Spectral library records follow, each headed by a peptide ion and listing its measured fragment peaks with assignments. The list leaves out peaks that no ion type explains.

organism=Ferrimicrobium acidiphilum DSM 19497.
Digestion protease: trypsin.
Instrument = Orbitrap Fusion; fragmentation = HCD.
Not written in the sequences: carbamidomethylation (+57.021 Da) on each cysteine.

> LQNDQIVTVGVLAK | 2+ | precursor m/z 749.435
{147.11, 6} y1
{218.15, 10} y2
{225.12, 16} b2-NH3
{242.15, 46} b2
{331.23, 16} y3
{356.19, 11} b3
{358.14, 21} int QND
{454.19, 11} b4-NH3
{471.22, 22} b4
{486.20, 7} int QNDQ
{487.33, 36} y5
{581.27, 7} b5-H2O
{582.26, 12} b5-NH3
{586.39, 13} y6
{683.89, 16} y13-H2O++
{687.44, 63} y7
{695.35, 6} b6-NH3
{712.37, 8} b6
{786.51, 89} y8
{899.60, 53} y9
{1027.66, 27} y10
{1142.68, 34} y11
{1239.70, 12} y12-NH3
{1256.72, 100} y12
{1367.74, 8} y13-NH3
Confidence in the match: confident